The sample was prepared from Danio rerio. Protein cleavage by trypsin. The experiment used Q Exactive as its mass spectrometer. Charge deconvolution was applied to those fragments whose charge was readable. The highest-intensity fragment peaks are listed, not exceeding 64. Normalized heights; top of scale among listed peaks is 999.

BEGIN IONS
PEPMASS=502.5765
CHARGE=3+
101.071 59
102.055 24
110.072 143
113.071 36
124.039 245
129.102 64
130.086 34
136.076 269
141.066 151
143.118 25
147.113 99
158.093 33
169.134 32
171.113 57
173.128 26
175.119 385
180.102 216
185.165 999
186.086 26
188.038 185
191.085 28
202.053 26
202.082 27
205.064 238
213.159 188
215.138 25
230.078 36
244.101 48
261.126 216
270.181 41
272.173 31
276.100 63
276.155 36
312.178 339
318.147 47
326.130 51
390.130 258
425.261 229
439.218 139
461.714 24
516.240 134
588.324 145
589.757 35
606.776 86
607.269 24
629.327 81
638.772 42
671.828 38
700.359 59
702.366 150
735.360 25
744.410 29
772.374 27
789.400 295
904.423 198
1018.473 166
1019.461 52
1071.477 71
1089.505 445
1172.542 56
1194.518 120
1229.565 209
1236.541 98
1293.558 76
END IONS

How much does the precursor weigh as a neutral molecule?
1504.708 Da, obtained as 3 × (m/z − 1.00728).

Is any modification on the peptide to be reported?
Yes. Modification entry: oxidation on M4.

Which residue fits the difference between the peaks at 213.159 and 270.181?
With a residue mass of 57.021, glycine (G) matches the gap of 57.022.

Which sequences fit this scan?
VLGM[Oxidation]ANDSNYLHR - 0.99

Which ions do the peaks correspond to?
175.119: y1; 312.178: y2; 425.261: y3; 588.324: y4; 702.366: y5; 789.400: y6; 904.423: y7; 1018.473: y8; 1089.505: y9; 1236.541: y10; 1293.558: y11; 213.159: b2; 270.181: b3; 158.093: y1-NH3; 772.374: y6-NH3; 1172.542: y10-CH4SO; 1229.565: y11-CH4SO; 638.772: y11-NH3++; 185.165: a2; 143.118: int. LG-CO; 171.113: int. LG; 186.086: int. AN; 202.082: int. SN; 205.064: int. GM[Oxidation]; 230.078: int. ND; 276.100: int. GM[Oxidation]A; 318.147: int. LGM[Oxidation]; 110.072: immonium H; 136.076: immonium Y

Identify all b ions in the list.
b2 and b3.